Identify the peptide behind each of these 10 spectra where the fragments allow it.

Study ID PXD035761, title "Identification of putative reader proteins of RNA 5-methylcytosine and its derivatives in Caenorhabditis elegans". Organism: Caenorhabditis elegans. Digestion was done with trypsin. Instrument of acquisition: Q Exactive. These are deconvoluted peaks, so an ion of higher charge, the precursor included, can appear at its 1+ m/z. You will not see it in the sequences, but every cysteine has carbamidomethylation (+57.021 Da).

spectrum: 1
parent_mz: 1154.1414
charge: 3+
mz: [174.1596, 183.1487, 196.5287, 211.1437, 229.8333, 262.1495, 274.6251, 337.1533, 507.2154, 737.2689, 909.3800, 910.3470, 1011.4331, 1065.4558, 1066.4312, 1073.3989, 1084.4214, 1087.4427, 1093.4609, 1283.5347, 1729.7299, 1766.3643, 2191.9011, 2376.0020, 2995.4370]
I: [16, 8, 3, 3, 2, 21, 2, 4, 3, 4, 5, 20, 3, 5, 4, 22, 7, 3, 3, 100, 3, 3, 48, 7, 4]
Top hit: no confident match

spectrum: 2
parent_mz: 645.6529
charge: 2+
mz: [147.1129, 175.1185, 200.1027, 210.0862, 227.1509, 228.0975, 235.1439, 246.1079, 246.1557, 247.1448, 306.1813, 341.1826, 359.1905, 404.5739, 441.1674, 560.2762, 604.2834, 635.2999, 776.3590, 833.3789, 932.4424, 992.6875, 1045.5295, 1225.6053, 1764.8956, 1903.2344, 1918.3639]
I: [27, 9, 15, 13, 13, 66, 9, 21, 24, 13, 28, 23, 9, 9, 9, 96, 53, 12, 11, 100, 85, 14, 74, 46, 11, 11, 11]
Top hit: unknown

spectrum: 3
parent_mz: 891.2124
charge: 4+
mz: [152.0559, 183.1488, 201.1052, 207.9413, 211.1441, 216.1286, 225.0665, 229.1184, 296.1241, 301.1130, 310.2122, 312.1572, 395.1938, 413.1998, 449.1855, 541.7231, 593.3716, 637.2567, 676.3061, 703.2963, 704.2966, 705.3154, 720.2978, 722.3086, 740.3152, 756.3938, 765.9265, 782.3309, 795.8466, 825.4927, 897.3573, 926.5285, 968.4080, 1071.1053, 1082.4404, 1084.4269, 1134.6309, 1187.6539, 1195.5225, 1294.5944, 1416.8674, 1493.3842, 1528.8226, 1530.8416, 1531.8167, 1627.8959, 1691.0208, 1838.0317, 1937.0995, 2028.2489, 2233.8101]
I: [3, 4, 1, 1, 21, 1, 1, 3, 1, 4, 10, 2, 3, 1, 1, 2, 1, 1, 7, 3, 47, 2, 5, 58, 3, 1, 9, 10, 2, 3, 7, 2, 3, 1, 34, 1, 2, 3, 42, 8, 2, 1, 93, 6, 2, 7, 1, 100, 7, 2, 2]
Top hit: HTDEEGIDANIVETTVPLVPMLNFTPNRPTIK (high)
Peak identities: 183.1488 is int PL-CO | 211.1441 is int PL | 229.1184 is int ID | 301.1130 is int DAN | 310.2122 is int VPL | 449.1855 is b8(2+) | 541.7231 is b10(2+) | 782.3309 is b7 | 825.4927 is y7 | 897.3573 is b8 | 1082.4404 is b10 | 1134.6309 is y20(2+) | 1187.6539 is y10 | 1195.5225 is b11 | 1294.5944 is b12 | 1528.8226 is y13 | 1531.8167 is y28-NH3(2+) | 1627.8959 is y14 | 1838.0317 is y16 | 1937.0995 is y17

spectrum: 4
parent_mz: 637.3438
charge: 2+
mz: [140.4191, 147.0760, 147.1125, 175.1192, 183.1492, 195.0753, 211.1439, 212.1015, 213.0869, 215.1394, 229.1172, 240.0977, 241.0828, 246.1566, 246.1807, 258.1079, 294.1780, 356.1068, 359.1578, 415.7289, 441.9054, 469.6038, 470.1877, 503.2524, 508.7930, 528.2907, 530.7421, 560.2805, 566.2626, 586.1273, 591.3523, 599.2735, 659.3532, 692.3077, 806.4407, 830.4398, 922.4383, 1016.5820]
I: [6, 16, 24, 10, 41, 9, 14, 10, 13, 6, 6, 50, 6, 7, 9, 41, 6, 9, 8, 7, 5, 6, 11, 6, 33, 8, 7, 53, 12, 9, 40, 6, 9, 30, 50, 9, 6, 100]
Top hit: EQPLSQPYALK (moderate)
Peak identities: 147.1125 is y1 | 183.1492 is int PL-CO | 211.1439 is int PL | 240.0977 is b2-H2O | 241.0828 is b2-NH3 | 258.1079 is b2 | 508.7930 is y9(2+) | 591.3523 is y5 | 806.4407 is y7 | 1016.5820 is y9

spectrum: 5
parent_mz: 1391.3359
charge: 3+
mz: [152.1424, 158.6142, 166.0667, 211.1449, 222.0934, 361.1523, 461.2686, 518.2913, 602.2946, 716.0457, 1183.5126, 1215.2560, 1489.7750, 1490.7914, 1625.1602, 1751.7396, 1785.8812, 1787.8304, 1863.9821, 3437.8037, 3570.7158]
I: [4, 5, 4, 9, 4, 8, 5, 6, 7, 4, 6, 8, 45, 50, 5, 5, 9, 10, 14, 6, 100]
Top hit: SCIAGLPPVEEHMTFNPNADEPLYPAEEIYGIVGSNLK (low)
Peak identities: 211.1449 is int LP | 361.1523 is b3 | 461.2686 is y4 | 518.2913 is y5 | 602.2946 is b6 | 1489.7750 is y14 | 1785.8812 is y32(2+) | 3570.7158 is y32

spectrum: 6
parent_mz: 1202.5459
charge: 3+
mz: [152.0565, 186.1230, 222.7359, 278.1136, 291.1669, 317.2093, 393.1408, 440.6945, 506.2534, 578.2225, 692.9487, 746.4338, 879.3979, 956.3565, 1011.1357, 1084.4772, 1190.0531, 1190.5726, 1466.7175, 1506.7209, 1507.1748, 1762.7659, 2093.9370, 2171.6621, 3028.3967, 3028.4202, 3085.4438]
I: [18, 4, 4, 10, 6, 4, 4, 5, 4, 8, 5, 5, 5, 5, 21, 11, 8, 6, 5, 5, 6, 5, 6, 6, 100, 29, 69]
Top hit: GGYDQGPPEEVVLVGVFSHQCQDDIVCNNTSGK (low)
Peak identities: 186.1230 is y2-H2O | 278.1136 is b3 | 291.1669 is y3 | 393.1408 is b4 | 506.2534 is y5 | 578.2225 is b6 | 879.3979 is y8 | 3028.4202 is y27 | 3085.4438 is y28

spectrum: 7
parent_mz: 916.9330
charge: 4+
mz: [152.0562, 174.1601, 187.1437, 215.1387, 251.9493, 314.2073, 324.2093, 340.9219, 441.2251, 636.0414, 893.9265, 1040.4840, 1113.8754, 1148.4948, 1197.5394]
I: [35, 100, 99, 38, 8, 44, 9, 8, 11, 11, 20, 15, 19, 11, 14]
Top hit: TIVVSGNSLTNDAADQYESM(ox)EQFIHSHVADIEK (low)
Peak identities: 187.1437 is a2 | 215.1387 is b2 | 314.2073 is b3 | 441.2251 is y8-NH3(2+) | 893.9265 is y15(2+)

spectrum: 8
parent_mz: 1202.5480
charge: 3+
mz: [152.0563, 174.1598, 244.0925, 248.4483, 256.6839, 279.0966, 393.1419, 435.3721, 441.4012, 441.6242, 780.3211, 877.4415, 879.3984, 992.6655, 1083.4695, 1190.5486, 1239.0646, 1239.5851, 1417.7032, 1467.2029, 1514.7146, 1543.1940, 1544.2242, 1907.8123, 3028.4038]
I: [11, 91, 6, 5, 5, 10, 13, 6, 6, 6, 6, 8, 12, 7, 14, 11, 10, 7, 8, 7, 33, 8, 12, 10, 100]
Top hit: GGYDQGPPEEVVLVGVFSHQCQDDIVCNNTSGK (low)
Peak identities: 244.0925 is int DQ | 279.0966 is int YD | 393.1419 is b4 | 780.3211 is y7 | 879.3984 is y8 | 1083.4695 is y19(2+) | 1239.0646 is y22(2+) | 1514.7146 is y27(2+) | 1543.1940 is y28(2+) | 3028.4038 is y27

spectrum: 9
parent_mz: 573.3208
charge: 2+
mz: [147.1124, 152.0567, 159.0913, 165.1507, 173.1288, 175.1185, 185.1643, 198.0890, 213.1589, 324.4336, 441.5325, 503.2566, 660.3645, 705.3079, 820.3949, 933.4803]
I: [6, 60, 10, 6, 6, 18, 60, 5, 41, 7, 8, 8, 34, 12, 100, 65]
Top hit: VLICSDVLAR (high)
Peak identities: 175.1185 is y1 | 185.1643 is a2 | 213.1589 is b2 | 660.3645 is y6 | 820.3949 is y7 | 933.4803 is y8

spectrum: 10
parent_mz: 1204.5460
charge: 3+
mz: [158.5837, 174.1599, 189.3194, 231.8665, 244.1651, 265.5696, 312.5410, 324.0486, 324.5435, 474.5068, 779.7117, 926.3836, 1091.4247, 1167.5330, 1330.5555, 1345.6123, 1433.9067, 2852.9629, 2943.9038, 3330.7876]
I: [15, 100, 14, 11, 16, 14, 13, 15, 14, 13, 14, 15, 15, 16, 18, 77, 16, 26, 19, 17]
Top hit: ASYDPYTQPAAPVSSYPSQQQPSAGYYDNYAPK (low)
Peak identities: 244.1651 is y2 | 926.3836 is b8 | 1345.6123 is y12